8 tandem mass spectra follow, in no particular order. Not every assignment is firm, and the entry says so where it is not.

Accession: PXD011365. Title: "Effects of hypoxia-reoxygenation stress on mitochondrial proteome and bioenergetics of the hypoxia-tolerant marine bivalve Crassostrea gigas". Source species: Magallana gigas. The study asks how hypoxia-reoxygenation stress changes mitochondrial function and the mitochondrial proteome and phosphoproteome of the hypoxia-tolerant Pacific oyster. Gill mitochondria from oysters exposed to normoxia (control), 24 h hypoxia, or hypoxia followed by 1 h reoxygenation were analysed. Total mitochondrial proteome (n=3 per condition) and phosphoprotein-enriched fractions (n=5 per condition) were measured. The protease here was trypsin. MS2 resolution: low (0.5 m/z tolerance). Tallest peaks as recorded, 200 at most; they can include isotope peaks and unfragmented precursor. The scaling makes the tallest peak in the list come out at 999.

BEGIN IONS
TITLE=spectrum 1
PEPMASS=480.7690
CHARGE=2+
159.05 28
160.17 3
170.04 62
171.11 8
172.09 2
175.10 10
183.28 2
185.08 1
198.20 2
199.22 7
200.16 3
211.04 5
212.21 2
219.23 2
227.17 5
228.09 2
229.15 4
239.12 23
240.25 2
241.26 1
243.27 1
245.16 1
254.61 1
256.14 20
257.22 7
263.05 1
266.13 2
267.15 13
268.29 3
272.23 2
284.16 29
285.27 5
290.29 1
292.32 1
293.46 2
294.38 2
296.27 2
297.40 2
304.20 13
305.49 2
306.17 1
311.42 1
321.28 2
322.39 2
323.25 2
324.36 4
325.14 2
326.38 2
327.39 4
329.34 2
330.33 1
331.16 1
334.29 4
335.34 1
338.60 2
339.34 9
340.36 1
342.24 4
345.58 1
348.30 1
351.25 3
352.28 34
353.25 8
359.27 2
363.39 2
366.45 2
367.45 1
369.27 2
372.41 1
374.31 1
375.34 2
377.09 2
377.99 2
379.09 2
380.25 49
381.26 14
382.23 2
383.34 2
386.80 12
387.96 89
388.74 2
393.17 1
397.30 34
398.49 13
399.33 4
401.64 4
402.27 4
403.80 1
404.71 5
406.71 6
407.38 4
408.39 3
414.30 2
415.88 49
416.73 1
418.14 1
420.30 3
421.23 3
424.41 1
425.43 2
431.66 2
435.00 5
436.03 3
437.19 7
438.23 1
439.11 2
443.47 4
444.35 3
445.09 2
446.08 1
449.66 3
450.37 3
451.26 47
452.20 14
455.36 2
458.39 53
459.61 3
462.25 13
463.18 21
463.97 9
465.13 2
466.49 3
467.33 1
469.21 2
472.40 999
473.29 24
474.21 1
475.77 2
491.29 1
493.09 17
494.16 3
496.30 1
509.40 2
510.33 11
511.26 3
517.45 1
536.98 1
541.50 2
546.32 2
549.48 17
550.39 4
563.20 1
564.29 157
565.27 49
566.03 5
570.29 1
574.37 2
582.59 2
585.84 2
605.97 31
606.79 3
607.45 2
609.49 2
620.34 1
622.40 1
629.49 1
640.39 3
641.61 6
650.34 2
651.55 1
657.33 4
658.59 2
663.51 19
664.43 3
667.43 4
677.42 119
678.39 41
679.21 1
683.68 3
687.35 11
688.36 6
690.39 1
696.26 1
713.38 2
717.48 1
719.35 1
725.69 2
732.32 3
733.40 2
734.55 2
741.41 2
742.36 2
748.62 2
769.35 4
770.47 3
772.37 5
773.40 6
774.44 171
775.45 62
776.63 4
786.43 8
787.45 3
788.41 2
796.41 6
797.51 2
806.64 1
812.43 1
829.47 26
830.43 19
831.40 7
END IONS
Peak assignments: 451.26 is y3 | 564.29 is y4 | 677.42 is y5 | 774.44 is y6 | 387.96 is y6(2+) | 284.16 is b2 | 397.30 is b3 | 380.25 is b3-NH3 | 256.14 is a2 | 381.26 is b3-NH3+i | 398.49 is b3+i | 452.20 is y3+i | 565.27 is y4+i | 678.39 is y5+i | 775.45 is y6+i
Best hit: WPILFER
Assignment confidence: almost certain, 99%
PTMs: none; Chemical formula: C48H69N11O10; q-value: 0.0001

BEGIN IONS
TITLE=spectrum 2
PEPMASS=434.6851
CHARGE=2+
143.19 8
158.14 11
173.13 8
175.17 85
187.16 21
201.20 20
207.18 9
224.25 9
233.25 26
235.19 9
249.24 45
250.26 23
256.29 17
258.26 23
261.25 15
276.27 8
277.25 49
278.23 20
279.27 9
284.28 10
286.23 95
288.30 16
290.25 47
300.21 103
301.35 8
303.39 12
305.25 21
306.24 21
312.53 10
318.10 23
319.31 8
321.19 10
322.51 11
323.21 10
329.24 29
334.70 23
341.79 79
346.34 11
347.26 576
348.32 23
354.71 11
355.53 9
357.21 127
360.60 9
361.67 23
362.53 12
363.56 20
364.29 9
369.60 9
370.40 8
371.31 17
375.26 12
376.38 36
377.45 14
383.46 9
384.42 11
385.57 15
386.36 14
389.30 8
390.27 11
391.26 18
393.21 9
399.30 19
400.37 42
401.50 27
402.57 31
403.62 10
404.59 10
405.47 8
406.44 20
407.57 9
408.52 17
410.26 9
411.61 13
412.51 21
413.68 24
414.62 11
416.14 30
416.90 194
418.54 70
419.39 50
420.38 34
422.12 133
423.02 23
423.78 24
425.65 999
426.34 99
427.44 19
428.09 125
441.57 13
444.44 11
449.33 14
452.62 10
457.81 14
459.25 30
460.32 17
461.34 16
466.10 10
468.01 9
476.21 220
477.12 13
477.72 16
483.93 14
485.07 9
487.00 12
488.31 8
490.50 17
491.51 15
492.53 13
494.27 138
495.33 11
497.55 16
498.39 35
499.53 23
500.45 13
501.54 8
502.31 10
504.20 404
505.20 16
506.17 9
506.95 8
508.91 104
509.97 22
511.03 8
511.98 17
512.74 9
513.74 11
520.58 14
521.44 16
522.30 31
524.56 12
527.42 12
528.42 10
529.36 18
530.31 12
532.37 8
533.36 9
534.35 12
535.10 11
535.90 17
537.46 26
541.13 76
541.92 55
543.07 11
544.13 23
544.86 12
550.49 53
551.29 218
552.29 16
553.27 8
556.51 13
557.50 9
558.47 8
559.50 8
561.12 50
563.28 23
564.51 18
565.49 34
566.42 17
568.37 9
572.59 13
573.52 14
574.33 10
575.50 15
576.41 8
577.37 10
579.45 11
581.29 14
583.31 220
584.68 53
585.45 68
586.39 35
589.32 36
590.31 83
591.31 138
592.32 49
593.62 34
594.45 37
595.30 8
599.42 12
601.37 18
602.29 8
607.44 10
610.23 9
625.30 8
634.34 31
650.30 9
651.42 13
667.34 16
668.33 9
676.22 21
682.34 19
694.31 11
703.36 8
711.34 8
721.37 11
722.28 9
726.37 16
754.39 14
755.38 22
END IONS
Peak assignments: 175.17 is y1 | 347.26 is y3 | 494.27 is y4 | 551.29 is y5 | 187.16 is b2 | 318.10 is b3 | 522.30 is b5 | 329.24 is y3-H2O | 476.21 is y4-H2O | 300.21 is b3-H2O | 357.21 is b4-H2O | 504.20 is b5-H2O | 676.22 is b7-H2O | 425.65 is p-H2O(2+) | 477.12 is y4-H2O+i | 495.33 is y4+i | 505.20 is b5-H2O+i | 552.29 is y5+i
Best hit: EGMGFGDR
Assignment confidence: almost certain, 99%
PTMs: none; Chemical formula: C35H53N11O13S; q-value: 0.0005

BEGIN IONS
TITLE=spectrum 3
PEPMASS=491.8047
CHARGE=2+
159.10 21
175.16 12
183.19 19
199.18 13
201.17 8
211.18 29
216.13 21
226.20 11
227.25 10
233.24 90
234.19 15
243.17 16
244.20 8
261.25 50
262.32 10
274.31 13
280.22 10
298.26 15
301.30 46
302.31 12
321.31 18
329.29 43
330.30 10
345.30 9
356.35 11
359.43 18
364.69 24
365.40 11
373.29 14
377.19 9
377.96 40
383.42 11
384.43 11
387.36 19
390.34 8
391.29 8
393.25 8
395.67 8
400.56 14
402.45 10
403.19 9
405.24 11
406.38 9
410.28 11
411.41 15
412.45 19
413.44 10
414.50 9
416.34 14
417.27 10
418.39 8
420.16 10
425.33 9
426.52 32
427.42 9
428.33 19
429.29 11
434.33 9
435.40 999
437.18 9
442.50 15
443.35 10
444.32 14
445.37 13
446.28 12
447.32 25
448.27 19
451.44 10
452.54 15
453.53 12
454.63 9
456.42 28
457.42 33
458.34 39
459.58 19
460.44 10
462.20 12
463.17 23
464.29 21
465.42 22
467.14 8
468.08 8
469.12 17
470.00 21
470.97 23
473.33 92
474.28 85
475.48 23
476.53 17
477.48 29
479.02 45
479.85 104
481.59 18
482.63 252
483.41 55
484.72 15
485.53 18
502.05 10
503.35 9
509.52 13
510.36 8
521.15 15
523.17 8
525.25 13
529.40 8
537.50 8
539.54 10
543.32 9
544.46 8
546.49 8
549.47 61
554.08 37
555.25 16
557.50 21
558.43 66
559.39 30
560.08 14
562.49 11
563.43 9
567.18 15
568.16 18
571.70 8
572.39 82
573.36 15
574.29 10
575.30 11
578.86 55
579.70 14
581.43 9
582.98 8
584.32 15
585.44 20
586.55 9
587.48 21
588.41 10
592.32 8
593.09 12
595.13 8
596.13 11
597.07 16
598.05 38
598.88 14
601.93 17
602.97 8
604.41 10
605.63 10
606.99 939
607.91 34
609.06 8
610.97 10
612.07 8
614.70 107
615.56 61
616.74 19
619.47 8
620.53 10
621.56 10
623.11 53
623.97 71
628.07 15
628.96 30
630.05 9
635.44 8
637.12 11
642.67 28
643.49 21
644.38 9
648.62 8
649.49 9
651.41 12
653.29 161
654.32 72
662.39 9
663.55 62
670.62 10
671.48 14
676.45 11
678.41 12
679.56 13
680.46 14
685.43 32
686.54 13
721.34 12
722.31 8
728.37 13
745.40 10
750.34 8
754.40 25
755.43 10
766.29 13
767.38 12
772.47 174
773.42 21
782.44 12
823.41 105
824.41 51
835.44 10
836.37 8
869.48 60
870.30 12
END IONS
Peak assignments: 458.34 is y4 | 572.39 is y5 | 685.43 is y6 | 772.47 is y7 | 869.48 is y8 | 435.40 is y8(2+) | 211.18 is b2 | 754.40 is y7-H2O | 482.63 is p-H2O(2+) | 573.36 is y5+i | 686.54 is y6+i | 755.43 is y7-H2O+i | 773.42 is y7+i | 870.30 is y8+i
Best hit: IPSLNAIVR
Assignment confidence: almost certain, 99%
PTMs: none; Chemical formula: C44H79N13O12; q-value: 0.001

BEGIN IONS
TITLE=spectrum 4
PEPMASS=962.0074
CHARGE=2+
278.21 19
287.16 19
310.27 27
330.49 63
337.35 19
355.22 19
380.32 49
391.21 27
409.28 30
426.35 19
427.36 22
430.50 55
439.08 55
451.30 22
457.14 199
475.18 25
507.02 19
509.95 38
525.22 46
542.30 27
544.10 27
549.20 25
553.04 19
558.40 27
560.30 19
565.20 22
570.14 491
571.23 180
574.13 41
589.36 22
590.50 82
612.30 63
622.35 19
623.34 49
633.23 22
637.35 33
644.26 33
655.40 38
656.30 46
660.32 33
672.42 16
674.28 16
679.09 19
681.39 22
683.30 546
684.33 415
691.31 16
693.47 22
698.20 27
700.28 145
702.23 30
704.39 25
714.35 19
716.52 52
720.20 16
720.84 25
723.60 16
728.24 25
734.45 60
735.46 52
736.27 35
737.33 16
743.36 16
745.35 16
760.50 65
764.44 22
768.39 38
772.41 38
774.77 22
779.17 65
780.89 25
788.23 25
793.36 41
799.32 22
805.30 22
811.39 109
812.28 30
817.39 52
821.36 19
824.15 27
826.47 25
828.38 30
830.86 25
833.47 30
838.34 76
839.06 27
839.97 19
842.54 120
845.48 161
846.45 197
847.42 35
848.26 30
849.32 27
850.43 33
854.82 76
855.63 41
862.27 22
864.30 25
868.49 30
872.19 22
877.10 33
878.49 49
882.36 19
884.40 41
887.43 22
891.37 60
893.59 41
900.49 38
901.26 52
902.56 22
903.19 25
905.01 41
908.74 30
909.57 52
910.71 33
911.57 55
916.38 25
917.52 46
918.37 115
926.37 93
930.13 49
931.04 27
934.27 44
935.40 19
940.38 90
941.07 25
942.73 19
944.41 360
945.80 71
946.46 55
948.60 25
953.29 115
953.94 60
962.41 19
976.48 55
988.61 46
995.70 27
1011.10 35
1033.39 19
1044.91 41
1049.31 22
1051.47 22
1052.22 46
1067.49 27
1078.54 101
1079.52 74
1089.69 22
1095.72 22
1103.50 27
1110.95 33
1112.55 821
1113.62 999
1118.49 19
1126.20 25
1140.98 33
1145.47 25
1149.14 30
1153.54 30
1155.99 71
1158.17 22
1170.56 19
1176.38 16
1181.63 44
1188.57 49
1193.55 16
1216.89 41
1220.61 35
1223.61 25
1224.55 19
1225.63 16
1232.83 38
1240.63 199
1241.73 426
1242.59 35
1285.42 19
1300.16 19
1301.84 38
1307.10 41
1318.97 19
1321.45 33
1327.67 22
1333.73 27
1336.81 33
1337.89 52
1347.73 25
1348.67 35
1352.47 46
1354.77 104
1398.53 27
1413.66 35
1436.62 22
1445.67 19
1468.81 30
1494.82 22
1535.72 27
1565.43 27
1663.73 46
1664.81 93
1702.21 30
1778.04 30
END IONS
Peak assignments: 571.23 is y5 | 1112.55 is y10 | 1241.73 is y11 | 1468.81 is y13 | 811.39 is b7 | 845.48 is b15(2+) | 1223.61 is y11-H2O | 793.36 is b7-H2O | 1535.72 is b14-NH3 | 457.14 is y8(2+) or b8(2+) | 812.28 is b7+i | 1242.59 is y11+i
Best hit: NKDPINETVVELLSHSK
Assignment confidence: more likely than not, 65%
Not ruled out: other - less likely, 35%

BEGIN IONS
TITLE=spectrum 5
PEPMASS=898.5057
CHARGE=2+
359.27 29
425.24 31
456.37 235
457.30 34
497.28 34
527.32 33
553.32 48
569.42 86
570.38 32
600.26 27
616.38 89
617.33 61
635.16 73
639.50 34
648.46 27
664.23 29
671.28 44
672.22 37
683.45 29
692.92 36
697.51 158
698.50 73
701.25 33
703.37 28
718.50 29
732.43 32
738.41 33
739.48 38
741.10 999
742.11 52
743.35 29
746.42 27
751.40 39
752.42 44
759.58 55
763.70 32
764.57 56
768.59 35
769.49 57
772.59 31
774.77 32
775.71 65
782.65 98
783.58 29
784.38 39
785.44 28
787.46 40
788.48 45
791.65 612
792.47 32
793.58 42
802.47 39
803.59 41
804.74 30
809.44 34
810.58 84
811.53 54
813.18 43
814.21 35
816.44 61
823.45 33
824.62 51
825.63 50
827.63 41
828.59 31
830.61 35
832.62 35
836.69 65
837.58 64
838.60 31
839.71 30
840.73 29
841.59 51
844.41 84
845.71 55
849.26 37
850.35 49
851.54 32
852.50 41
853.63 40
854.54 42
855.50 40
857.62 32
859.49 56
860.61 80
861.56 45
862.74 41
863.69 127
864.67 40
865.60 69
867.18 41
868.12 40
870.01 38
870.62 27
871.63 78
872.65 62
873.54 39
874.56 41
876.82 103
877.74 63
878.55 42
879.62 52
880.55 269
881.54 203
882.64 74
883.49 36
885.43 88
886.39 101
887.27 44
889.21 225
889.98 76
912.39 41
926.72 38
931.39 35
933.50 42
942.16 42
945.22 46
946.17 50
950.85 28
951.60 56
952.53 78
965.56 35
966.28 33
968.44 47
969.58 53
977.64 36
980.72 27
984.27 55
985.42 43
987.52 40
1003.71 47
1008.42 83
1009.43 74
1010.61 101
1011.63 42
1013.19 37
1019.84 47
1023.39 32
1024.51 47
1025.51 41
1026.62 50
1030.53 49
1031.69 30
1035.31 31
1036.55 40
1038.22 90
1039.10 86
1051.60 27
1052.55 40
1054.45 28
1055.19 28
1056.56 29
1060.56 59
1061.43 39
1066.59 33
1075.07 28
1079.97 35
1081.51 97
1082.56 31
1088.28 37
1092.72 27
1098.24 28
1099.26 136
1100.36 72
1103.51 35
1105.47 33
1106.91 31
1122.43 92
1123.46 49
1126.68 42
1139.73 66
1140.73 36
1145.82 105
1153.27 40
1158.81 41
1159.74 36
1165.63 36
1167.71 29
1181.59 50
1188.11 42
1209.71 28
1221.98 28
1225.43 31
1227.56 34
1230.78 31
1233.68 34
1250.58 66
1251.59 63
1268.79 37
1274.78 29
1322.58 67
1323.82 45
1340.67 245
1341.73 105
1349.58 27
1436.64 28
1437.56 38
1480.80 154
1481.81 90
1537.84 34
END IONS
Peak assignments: 359.27 is y3 | 456.37 is y4 | 569.42 is y5 | 697.51 is y6 | 810.58 is y7 | 1010.61 is y9 | 1139.73 is y10 | 1480.80 is y13 | 741.10 is y13(2+) | 791.65 is y14(2+) | 1227.56 is b11 | 1340.67 is b12 | 782.65 is y14-H2O(2+) | 968.44 is b9-H2O | 1081.51 is b10-H2O | 457.30 is y4+i | 698.50 is y6+i | 811.53 is y7+i | 1011.63 is y9+i | 1082.56 is b10-H2O+i | 1140.73 is y10+i | 1341.73 is b12+i | 1481.81 is y13+i
Best hit: TLTPDEEEAIKIPVIK
Assignment confidence: almost certain, 99%
PTMs: none; Chemical formula: C81H138N18O27; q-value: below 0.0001

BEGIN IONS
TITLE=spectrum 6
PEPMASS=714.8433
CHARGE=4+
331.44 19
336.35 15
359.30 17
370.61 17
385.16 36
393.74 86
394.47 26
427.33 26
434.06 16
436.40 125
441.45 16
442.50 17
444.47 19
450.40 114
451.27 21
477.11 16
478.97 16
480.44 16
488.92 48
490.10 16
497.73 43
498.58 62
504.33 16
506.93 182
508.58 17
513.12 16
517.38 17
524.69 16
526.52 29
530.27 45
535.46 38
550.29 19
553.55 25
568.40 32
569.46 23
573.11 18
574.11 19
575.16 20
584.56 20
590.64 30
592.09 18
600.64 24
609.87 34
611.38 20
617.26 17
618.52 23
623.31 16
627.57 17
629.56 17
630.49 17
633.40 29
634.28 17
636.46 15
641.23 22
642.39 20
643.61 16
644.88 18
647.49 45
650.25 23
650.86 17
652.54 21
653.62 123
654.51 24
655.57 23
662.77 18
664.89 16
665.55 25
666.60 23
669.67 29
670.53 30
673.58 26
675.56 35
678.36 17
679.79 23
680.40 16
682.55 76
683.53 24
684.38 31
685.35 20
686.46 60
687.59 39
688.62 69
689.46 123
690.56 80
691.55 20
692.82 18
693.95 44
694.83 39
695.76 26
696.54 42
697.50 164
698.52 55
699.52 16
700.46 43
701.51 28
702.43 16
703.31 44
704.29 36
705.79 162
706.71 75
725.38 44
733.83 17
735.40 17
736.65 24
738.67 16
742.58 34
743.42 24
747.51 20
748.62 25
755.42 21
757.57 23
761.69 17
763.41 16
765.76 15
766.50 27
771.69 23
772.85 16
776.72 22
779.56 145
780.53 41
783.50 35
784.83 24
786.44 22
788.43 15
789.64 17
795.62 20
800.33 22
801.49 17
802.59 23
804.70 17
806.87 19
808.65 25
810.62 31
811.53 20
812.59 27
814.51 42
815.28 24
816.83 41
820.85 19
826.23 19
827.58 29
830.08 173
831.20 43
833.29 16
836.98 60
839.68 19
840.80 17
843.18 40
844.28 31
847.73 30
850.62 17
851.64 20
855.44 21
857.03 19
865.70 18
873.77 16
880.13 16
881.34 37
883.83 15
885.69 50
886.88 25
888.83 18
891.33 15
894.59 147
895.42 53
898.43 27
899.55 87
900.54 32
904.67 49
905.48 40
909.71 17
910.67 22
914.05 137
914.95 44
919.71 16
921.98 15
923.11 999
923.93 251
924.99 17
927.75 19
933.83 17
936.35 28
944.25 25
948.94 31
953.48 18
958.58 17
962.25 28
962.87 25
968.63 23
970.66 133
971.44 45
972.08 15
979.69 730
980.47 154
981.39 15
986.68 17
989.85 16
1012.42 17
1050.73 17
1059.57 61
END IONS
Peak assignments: 779.56 is y12(2+) | 830.08 is y13(2+) | 894.59 is y14(2+) | 923.11 is y15(2+) | 979.69 is y16(2+) | 653.62 is y16(3+) | 689.46 is b6 | 786.44 is b7 | 393.74 is b7(2+) | 899.55 is b8 | 450.40 is b8(2+) | 506.93 is b9(2+) | 914.05 is y15-H2O(2+) | 970.66 is y16-H2O(2+) | 900.54 is b8+i
Best hit: TTKPFNPLLGETYEC(cam)DRTDDLGWK
Assignment confidence: almost certain, 99%
PTMs: carbamidomethylation on C15; Chemical formula: C126H190N32O42S; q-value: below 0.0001

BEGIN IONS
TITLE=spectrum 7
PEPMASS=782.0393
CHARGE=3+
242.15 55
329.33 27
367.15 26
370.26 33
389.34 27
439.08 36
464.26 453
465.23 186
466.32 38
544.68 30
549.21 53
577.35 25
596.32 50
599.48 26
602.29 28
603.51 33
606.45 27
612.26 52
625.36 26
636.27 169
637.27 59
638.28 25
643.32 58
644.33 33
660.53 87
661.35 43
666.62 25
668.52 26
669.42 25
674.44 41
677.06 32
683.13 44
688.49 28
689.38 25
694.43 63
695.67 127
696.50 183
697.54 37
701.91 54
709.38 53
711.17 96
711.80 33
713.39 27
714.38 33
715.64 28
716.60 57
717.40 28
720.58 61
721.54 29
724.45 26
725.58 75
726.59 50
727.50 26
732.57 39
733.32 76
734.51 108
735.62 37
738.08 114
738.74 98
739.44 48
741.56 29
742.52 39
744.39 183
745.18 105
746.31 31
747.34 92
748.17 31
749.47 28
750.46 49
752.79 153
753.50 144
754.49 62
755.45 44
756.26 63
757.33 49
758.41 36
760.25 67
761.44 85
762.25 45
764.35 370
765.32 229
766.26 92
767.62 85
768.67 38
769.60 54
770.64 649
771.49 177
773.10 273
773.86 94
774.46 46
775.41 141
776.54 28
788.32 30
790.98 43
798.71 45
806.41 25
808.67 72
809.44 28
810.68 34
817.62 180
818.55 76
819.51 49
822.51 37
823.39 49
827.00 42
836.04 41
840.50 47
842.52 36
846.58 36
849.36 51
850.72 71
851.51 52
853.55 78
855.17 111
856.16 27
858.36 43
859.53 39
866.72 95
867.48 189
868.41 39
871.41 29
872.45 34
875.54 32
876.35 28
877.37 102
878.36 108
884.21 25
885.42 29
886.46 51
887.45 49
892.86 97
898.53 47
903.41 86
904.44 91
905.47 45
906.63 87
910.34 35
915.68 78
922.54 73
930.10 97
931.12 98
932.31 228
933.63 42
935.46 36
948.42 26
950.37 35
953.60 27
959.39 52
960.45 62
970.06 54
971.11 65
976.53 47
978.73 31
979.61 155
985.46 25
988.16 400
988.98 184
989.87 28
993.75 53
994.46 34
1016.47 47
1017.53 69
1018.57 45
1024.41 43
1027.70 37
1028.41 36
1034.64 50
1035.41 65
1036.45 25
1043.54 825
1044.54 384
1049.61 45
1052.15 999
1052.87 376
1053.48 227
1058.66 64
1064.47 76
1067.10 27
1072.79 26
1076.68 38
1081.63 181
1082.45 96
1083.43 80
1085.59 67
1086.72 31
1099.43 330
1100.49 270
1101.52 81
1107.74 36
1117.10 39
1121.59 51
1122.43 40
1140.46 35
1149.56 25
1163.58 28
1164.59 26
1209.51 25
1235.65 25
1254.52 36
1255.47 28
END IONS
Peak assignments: 549.21 is y4 | 636.27 is y5 | 764.35 is y6 | 877.37 is y7 | 1254.52 is y10 | 696.50 is y11(2+) | 752.79 is y12(2+) | 817.62 is y13(2+) | 931.12 is y15(2+) | 988.16 is y16(2+) | 1052.15 is y17(2+) | 242.15 is b2 | 370.26 is b3 | 612.26 is b5 | 840.50 is b7 | 953.60 is b8 | 734.51 is b12(2+) | 855.17 is b14(2+) | 747.34 is y6-NH3 | 637.27 is y5+i | 748.17 is y6-NH3+i | 765.32 is y6+i | 1255.47 is y10+i
Best hit: LQQNQVEIHDDFIQSC(cam)VDR
Assignment confidence: almost certain, 99%
PTMs: carbamidomethylation on C16; Chemical formula: C98H154N30O35S; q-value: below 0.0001

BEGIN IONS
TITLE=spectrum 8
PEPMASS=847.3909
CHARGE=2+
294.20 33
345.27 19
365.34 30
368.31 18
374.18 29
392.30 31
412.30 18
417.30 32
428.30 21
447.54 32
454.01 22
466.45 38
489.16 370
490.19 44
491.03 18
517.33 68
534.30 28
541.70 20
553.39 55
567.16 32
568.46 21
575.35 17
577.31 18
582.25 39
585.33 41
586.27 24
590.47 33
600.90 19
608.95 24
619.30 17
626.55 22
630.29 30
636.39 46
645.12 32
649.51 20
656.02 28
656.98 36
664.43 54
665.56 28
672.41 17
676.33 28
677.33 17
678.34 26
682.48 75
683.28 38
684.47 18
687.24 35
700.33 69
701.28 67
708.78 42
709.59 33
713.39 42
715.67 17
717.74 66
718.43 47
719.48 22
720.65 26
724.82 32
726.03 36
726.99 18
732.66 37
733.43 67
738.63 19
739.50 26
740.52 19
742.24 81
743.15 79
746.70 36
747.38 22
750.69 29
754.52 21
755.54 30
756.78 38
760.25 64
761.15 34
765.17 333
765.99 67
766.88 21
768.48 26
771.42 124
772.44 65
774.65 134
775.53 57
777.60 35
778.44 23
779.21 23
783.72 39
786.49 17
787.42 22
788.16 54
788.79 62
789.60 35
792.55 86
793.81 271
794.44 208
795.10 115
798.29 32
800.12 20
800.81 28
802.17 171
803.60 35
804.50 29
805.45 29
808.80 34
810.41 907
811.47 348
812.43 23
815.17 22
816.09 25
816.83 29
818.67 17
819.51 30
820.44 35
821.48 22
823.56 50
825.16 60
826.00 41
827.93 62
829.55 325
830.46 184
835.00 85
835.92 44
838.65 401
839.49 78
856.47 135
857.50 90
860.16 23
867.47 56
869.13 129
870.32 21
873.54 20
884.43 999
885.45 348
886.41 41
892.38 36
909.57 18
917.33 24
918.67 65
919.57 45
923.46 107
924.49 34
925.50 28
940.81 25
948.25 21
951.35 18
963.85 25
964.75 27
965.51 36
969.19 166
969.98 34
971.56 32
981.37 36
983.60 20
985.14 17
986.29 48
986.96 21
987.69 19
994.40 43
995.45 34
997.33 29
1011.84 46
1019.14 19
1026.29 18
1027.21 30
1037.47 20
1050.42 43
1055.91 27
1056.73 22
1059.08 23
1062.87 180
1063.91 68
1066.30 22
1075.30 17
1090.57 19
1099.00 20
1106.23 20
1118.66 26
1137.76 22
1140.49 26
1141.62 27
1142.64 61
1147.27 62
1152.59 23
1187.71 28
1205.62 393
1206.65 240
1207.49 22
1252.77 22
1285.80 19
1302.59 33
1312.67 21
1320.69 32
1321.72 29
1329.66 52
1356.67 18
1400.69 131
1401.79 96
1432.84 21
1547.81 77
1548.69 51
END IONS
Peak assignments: 294.20 is y2 | 365.34 is y3 | 553.39 is y5 | 713.39 is y6 | 810.41 is y7 | 923.46 is y8 | 1205.62 is y11 | 1320.69 is y12 | 374.18 is b3 | 489.16 is b4 | 700.33 is b6 | 771.42 is b7 | 884.43 is b8 | 1329.66 is b12 | 1400.69 is b13 | 774.65 is b14(2+) | 1302.59 is y12-H2O | 856.47 is a8 | 838.65 is p-H2O(2+) | 490.19 is b4+i | 772.44 is b7+i | 811.47 is y7+i | 885.45 is b8+i | 924.49 is y8+i | 1206.65 is y11+i | 1321.72 is y12+i | 1401.79 is b13+i
Best hit: GC(cam)RDPNALPC(cam)STAFK
Assignment confidence: almost certain, 99%
PTMs: carbamidomethylation on C2 and carbamidomethylation on C10; Chemical formula: C70H112N22O23S2; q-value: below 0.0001